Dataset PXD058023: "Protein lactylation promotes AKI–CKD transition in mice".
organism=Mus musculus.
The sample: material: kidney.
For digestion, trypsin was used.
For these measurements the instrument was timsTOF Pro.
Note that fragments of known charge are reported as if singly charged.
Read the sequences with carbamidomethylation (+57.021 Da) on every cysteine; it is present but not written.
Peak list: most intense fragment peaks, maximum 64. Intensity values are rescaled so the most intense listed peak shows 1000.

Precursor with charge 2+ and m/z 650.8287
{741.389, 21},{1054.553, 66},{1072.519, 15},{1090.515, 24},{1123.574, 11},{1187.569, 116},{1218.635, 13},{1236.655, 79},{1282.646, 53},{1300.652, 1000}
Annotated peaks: 741.39: y5; 1090.52: y8 +TTM[Oxidation]; 1187.57: y9 +P; 1072.52: y8-H2O; 1123.57: y9-CH4SO; 1300.65: prec
Match: LPTTM[Oxidation]K[hydroxyisobutyryl]NHEK
Assignment confidence: very weak, 35%
Alternatives: none close
Neutral mass: 1299.643 Da